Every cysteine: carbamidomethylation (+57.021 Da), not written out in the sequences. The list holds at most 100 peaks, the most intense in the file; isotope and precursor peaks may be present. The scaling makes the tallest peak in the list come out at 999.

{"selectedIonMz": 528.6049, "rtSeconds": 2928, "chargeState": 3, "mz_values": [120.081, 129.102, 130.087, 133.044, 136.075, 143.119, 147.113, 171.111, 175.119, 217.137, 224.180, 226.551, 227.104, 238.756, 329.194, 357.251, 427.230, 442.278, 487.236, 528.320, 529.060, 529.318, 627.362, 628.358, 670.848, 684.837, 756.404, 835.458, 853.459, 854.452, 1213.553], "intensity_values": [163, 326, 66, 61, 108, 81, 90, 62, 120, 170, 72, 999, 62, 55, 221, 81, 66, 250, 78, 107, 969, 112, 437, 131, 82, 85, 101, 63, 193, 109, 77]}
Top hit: IMKGWDPEGQLGPR
Match confidence: 90%
Other candidates: -
Modified residues: none; Monoisotopic mass: 1582.7926 Da; Mass error: +0.2 ppm; Explained intensity: 28%; Backbone bonds with an ion: 6 of 13; Measured neutral mass: 1582.793 Da; Order taken from the database: I1-D6, G9-Q10, G12-P13
Marked peaks: 175.119 = y1, 217.137 = a2, 329.194 = y3, 427.230 = y8²⁺, 442.278 = y4, 627.362 = y6, 756.404 = y7, 853.459 = y8

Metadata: Sample from Fomitopsis pinicola. Digested with trypsin. The data come from Orbitrap Exploris 480.